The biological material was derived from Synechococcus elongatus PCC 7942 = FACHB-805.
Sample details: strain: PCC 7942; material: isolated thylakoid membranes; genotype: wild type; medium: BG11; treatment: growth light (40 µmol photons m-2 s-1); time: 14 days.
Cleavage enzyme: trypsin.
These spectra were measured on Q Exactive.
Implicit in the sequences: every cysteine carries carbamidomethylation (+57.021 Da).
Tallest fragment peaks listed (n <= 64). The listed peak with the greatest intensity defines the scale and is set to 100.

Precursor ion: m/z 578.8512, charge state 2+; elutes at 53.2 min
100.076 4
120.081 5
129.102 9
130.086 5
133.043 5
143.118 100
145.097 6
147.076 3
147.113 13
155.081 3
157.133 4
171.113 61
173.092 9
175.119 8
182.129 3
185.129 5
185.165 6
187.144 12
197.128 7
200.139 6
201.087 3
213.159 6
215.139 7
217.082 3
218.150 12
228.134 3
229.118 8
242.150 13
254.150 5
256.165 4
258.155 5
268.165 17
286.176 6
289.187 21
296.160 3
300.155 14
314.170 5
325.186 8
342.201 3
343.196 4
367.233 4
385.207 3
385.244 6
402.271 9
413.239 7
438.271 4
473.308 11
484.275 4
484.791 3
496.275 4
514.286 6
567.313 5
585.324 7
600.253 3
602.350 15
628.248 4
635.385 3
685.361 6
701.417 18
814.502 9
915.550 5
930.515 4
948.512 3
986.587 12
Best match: AVATLVEAIAAK 99%
Mods: none
Elemental formula: C52H93N13O16
Theoretical neutral mass: 1155.6863 Da
Precursor error: +1.3 ppm
Share of listed intensity explained: 84%
Bonds covered: 10 of 11
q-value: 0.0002
Protein: Chaperonin GroEL 2 (groEL2, Q5N3T6)
Protein positions: 122-133
Neutral mass: 1155.688 Da
Order not fixed by the main ion series: A1-V2
Assigned peaks:
100.076 4 unknown
120.081 5 unknown
129.102 9 y_1-H2O
130.086 5 y_1-NH3
133.043 5 unknown
143.118 100 a_2
145.097 6 int(AT-CO)
147.076 3 unknown
147.113 13 y_1
155.081 3 int(AT-H2O)
157.133 4 int(AI-CO)
171.113 61 b_2
173.092 9 int(AT)
175.119 8 unknown
182.129 3 unknown
185.129 5 int(AI)
185.165 6 int(LV-CO)
187.144 12 int(TL-CO)
197.128 7 int(TL-H2O)
200.139 6 y_2-H2O
201.087 3 int(EA)
213.159 6 int(LV)
215.139 7 int(TL)
217.082 3 unknown
218.150 12 y_2
228.134 3 unknown
229.118 8 int(VE)
242.150 13 b_3
254.150 5 unknown
256.165 4 int(AIA)
258.155 5 unknown
268.165 17 int(ATL-H2O)
286.176 6 int(ATL)
289.187 21 y_3
296.160 3 int(EAI-H2O)
300.155 14 int(VEA)
314.170 5 int(EAI)
325.186 8 b_4-H2O
342.201 3 int(LVE)
343.196 4 b_4
367.233 4 unknown
385.207 3 int(EAIA)
385.244 6 y_4-NH3
402.271 9 y_4
413.239 7 int(LVEA)
438.271 4 b_5-H2O
473.308 11 y_5
484.275 4 unknown
484.791 3 y_10-H2O^2
496.275 4 unknown
514.286 6 unknown
567.313 5 unknown
585.324 7 y_6-NH3
600.253 3 unknown
602.350 15 y_6
628.248 4 unknown
635.385 3 unknown
685.361 6 unknown
701.417 18 y_7
814.502 9 y_8
915.550 5 y_9
930.515 4 unknown
948.512 3 unknown
986.587 12 y_10